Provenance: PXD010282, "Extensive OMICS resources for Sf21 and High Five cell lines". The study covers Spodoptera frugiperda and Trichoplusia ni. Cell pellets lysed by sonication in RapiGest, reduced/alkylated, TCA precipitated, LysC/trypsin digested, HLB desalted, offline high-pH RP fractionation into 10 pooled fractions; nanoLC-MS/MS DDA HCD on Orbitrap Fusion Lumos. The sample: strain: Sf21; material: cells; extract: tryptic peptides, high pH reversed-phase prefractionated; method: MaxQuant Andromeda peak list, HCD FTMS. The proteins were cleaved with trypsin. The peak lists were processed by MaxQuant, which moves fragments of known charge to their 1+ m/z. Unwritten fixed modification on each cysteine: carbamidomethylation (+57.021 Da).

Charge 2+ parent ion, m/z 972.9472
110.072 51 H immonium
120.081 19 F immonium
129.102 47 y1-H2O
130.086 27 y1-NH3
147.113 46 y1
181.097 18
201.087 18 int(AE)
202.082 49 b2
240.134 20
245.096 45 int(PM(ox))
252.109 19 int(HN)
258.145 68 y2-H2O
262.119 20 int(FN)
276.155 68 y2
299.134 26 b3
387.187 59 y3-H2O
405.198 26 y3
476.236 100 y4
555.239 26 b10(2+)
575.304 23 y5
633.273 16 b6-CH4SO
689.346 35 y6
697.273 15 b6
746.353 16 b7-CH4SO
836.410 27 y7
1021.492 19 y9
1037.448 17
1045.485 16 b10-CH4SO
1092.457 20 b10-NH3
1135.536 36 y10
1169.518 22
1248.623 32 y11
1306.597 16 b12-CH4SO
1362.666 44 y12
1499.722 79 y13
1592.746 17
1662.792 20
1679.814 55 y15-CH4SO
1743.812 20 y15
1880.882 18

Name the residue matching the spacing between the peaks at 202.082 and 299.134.
The residue matching the gap of 97.052 is proline (P), residue mass 97.053.

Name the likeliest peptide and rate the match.
SNPM(ox)HNLNNAFNVAEEK
Est. probability: 99%